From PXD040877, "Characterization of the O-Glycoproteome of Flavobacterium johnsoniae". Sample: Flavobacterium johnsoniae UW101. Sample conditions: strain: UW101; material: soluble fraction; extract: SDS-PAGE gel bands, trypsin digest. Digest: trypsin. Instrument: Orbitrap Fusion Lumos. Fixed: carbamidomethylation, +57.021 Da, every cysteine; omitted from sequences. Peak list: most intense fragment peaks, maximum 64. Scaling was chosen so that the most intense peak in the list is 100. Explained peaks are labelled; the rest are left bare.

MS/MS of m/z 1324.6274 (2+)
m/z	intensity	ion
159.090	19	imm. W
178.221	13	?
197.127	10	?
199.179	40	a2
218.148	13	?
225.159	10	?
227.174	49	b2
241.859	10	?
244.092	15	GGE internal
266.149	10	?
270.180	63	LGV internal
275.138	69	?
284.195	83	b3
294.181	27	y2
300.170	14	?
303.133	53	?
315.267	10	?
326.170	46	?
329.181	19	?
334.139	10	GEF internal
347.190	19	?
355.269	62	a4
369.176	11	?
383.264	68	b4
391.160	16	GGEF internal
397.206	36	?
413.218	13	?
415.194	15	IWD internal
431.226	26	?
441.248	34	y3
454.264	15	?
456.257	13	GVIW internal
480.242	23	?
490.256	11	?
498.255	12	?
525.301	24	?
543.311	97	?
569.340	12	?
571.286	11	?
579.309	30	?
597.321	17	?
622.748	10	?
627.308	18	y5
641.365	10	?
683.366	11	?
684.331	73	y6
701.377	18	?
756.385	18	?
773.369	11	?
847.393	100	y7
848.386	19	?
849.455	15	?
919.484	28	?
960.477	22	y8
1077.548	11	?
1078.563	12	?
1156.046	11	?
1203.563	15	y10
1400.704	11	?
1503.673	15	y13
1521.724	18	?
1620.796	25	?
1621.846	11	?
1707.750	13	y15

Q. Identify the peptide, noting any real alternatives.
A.
1) ILGVIWDGSGFGNENEIYGGEFFK (0.98)

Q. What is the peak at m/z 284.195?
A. The ion observed at m/z 284.195 is b3. It represents the first 3 residues (ILG), charge 1+.